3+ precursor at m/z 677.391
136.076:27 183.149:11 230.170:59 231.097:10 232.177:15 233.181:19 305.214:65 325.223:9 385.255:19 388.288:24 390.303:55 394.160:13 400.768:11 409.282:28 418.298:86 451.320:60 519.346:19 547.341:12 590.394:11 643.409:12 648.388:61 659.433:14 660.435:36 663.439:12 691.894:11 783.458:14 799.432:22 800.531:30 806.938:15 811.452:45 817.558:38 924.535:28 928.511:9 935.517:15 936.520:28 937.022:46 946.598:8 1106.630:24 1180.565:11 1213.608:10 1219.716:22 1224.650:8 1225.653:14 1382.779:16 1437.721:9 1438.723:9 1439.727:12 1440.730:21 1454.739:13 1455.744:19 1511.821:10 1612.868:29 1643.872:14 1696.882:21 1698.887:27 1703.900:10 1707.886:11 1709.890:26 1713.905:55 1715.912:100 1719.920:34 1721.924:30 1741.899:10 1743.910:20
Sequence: [+304.2071]-ITEYLC[+57.0215]EPLRK[+304.2071] (prob. 99%)
Modifications: a TMTpro tag on the N-terminus, carbamidomethylation on C6 and a TMTpro tag on K11 | Elemental formula: C79[13C]14H154N18[15N]4O25S | Intensity explained: 47% | Precursor neutral mass: 2029.151 Da | Residues whose order the peaks leave open: P8-R10
Interpreted peaks: imm(Y) at 136.08, TE internal at 231.10, tag ion at 305.21, a1+ at 390.30, TEY internal at 394.16, y4-NH3++ at 400.77, y4++ at 409.28, b1+ at 418.30, y1+ at 451.32, b2+ at 519.35, y2-NH3+ at 590.39, b3+ at 648.39, y8++ at 691.89, a4+ at 783.46, y4-NH3+ at 800.53, y10++ at 806.94, b4+ at 811.45, y4+ at 817.56, b5+ at 924.54, y5+ at 946.60, y6+ at 1106.63, b7+ at 1213.61, y7+ at 1219.72, y8+ at 1382.78, y9+ at 1511.82, y10+ at 1612.87

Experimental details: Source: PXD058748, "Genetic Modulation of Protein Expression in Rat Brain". This sample is of Rattus norvegicus origin. Experimental condition: material: whole brain. Digestion protease: trypsin. Instrument: Orbitrap Fusion, HCD.